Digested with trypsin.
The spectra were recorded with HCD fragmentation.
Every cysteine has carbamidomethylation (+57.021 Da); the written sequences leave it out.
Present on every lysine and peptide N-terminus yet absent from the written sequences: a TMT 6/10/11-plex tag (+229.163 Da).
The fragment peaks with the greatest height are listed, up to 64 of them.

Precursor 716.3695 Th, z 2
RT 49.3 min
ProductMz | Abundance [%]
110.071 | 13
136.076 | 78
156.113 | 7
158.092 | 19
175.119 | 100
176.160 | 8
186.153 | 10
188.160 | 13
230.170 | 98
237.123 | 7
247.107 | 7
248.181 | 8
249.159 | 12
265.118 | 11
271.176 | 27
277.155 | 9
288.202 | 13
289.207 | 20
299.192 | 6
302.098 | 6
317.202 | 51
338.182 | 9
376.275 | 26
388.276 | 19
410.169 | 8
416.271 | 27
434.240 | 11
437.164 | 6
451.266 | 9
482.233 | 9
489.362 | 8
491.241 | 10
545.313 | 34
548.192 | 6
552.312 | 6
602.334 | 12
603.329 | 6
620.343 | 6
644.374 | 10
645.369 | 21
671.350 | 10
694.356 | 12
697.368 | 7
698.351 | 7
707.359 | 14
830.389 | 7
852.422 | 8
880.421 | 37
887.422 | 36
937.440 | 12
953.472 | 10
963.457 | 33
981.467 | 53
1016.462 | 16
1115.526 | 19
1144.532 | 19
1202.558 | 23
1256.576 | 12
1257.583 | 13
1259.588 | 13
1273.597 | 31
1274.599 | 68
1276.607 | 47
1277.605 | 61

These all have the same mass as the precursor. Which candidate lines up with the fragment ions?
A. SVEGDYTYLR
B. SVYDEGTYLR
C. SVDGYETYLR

Choose A, SVEGDYTYLR.

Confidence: firm, 99%
Identified fragments:
m/z 136.076: immonium Y
m/z 158.092: y1-NH3
m/z 175.119: y1
m/z 230.170: tag ion
m/z 237.123: internal YT-CO
m/z 247.107: internal YT-H2O
m/z 249.159: internal YL-CO
m/z 265.118: internal YT
m/z 271.176: y2-NH3
m/z 277.155: internal YL
m/z 288.202: y2
m/z 289.207: a1
m/z 302.098: internal EGD
m/z 317.202: b1
m/z 388.276: a2
m/z 416.271: b2
m/z 434.240: y3-NH3
m/z 437.164: internal GDYT
m/z 451.266: y3
m/z 545.313: b3
m/z 552.312: y4
m/z 602.334: b4
m/z 697.368: y5-H2O
m/z 698.351: y5-NH3
m/z 707.359: parent-H2O 2+
m/z 830.389: y6
m/z 852.422: a6
m/z 880.421: b6
m/z 887.422: y7
m/z 953.472: a7
m/z 963.457: b7-H2O
m/z 981.467: b7
m/z 1016.462: y8
m/z 1115.526: y9
m/z 1144.532: b8